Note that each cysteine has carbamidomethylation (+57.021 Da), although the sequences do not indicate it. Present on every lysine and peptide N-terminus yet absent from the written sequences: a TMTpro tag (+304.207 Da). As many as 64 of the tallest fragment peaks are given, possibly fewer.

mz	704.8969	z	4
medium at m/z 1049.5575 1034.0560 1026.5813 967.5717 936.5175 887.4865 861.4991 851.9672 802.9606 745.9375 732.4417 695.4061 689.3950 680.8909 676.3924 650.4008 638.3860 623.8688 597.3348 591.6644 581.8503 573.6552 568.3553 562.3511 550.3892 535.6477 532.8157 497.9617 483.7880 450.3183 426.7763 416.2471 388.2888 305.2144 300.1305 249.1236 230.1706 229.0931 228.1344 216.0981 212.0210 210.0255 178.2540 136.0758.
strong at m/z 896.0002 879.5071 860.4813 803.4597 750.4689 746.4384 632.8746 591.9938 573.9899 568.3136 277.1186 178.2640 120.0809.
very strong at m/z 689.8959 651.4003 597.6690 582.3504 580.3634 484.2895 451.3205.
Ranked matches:
- KDDPVTNLNNAFEVAEK [99%]
Modified residues: only the fixed ones
Error: +1.7 ppm
Bonds covered: 15 of 16
Order taken from the database: K1-D2
Peaks accounted for:
451.32	y1
580.36	y2
651.40	y3
750.47	y4
879.51	y5
1026.58	y6
426.78	b2++
967.57	b3
484.29	b3++
532.82	b4++
582.35	b5++
632.87	b6++
689.90	b7++
746.44	b8++
803.46	b9++
860.48	b10++
896.00	b11++
1034.06	b13++
562.35	y2-H2O
861.50	y5-H2O
597.33	y8-H2O++
623.87	b6-H2O++
680.89	b7-H2O++
851.97	b10-NH3++
887.49	b11-NH3++
216.10	int. TN
228.13	int. NL
229.09	int. NN
249.12	int. FE-CO
277.12	int. FE
300.13	int. NNA
120.08	immonium F
305.21	intact tag

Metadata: Sampled organism(s): Mus musculus. Conditions of this sample: material: heart. The sample was digested using trypsin. Recorded with HCD fragmentation (instrument: Orbitrap Fusion Lumos).